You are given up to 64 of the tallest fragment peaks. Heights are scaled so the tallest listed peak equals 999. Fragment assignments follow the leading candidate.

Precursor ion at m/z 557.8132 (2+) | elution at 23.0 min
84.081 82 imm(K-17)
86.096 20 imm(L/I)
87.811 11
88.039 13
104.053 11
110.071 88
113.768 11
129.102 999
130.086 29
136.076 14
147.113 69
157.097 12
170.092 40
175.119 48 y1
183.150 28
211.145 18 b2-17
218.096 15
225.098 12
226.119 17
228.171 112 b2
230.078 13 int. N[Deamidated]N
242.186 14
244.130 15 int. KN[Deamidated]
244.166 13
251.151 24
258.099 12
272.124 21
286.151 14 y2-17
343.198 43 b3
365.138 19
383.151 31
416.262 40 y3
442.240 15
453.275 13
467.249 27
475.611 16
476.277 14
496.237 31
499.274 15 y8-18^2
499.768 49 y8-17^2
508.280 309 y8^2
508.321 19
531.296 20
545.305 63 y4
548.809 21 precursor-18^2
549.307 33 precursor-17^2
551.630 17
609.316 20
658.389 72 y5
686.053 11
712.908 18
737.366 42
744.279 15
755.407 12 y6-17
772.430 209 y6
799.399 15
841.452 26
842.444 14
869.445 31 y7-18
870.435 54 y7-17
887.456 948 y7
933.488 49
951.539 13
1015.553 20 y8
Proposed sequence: VKN[Deamidated]NIELQR (prob. 0.99)
Theoretical neutral mass: 1113.6142 Da | Share of listed intensity explained: 54% | Bonds covered: 7 of 8 | Order taken from the database: L7-Q8

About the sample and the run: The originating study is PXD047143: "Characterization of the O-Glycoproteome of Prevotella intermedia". The sample was taken from Prevotella intermedia ATCC 25611 = DSM 20706. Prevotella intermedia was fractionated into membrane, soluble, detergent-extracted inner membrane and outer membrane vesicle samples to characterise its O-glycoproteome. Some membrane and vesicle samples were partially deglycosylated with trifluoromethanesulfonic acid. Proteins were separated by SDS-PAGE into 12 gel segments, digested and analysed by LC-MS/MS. Conditions of this sample: strain: ATCC 25611. Proteolysis: trypsin. The data come from Orbitrap Fusion Lumos.